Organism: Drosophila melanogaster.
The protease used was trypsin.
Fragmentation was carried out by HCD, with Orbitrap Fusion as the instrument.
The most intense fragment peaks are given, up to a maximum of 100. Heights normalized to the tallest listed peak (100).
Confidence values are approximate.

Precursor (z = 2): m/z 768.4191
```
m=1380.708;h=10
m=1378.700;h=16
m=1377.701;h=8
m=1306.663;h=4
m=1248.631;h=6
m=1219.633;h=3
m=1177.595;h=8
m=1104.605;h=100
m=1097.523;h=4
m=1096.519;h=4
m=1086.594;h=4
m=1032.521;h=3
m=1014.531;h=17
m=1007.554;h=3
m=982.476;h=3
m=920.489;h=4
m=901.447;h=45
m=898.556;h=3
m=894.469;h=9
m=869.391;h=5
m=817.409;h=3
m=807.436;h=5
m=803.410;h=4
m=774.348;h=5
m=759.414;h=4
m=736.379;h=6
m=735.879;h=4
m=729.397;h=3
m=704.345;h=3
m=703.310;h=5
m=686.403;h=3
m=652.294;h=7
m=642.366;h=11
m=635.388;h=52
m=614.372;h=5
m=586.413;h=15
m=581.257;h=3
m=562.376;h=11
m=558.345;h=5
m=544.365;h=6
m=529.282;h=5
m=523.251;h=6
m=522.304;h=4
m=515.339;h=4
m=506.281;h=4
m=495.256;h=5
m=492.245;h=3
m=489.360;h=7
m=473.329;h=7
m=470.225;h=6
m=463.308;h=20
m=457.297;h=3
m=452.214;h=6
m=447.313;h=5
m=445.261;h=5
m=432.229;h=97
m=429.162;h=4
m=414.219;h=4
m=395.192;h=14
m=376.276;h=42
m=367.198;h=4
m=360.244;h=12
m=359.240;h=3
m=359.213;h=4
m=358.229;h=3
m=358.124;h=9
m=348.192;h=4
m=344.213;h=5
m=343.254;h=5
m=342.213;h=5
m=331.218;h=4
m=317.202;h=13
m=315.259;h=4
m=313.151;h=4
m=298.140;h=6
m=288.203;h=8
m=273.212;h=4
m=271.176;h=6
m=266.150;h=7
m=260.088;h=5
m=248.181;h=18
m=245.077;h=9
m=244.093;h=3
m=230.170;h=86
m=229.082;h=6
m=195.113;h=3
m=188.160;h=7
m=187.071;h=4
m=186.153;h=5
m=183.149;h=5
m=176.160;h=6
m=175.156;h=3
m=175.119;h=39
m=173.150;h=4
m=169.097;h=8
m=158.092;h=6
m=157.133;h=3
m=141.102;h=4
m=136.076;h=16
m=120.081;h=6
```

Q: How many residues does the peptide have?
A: Length: 12 residues.

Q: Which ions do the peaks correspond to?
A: y1 at 175.119 | y2 at 288.203 | y3 at 359.240 | y4 at 522.304 | y5 at 635.388 | y7 at 807.436 | y8 at 894.469 | y9 at 1007.554 | y10 at 1104.605 | y11 at 1219.633 | b1 at 317.202 | b2 at 432.229 | b3 at 529.282 | b4 at 642.366 | b5 at 729.397 | b7 at 901.447 | b8 at 1014.531 | b9 at 1177.595 | b10 at 1248.631 | y1-NH3 at 158.092 | y2-NH3 at 271.176 | y3-NH3 at 342.213 | y6-NH3++ at 367.198 | y10-H2O at 1086.594 | b2-H2O at 414.219 | a4 at 614.372 | p-H2O++ at 759.414 | internal SGD at 260.088 | internal LYA at 348.192 | internal PLSGD at 470.225 | imm Y at 136.076 | cleaved tag at 230.170

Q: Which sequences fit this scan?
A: (+229.16)-SDPLSGDLYALR
Chance of being right: 99%

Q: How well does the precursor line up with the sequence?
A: +2.8 ppm, based on a calculated m/z of 768.4170.

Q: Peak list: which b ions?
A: b1, b2, b3, b4, b5, b7, b8, b9 and b10.

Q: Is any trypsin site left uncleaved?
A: No site was missed.